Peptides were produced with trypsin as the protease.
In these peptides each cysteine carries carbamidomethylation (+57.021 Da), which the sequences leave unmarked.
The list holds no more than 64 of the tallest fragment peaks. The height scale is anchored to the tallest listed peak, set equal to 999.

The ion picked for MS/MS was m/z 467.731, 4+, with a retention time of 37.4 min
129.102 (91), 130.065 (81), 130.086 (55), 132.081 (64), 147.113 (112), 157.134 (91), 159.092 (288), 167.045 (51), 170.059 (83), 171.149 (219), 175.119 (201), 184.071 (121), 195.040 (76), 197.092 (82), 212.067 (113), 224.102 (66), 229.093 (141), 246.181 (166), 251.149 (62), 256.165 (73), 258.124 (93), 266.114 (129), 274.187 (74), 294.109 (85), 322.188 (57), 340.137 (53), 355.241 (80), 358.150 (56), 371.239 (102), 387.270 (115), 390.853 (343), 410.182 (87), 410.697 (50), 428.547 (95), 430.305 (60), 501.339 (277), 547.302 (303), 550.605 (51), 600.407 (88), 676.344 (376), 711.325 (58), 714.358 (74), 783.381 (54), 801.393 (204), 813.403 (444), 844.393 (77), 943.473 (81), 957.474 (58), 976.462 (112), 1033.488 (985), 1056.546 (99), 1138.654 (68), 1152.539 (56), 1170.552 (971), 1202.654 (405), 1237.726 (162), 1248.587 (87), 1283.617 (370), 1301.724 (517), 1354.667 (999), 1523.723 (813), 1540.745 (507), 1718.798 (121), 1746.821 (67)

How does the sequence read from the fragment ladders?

With a charge of 4+, the precursor at m/z 467.731 amounts to 1866.895 Da as a neutral molecule.

We read the y series from the C-terminus, starting from water plus a proton (19.018):
y1 175.119: +156.101 = R
y2 274.187: +99.068 = V
y3 387.270: +113.083 = L/I
y4 547.302: +160.032 = C(+57.02)
y5 676.344: +129.042 = E
y6 813.403: +137.059 = H
y7 976.462: +163.059 = Y
y8 1033.488: +57.026 = G
y9 1170.552: +137.064 = H
y10 1283.617: +113.065 = L/I
y11 1354.667: +71.050 = A
y12 1540.745: +186.078 = W
Taking the last y ion from MH+ leaves 327.16 = unidentified residues

Putting the steps together: [gap 327.16]WALHGYHECLVR. This is not a full sequence. L stands for leucine or isoleucine, which have the same mass.

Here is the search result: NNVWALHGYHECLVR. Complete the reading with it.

327.16: NNV, 327.154 by calculation
Calculated mass 1866.895 Da; observed 1866.895 Da.

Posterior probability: 99%
Fragment assignments: 1354.667 is y11; 1033.488 is y8; 1170.552 is y9; 1523.723 is y12-NH3; 1540.745 is y12; 813.403 is y6; 676.344 is y5; 1283.617 is y10; 390.853 is y9^3+; 547.302 is y4; 159.092 is imm W; 175.119 is y1; 229.093 is b2; 387.270 is y3; 212.067 is b2-NH3; 976.462 is y7; 428.547 is y10^3+; 258.124 is int. WA; 274.187 is y2; 251.149 is int. LH; 322.188 is int. ALH; 358.150 is int. HGY; 1152.539 is y9-H2O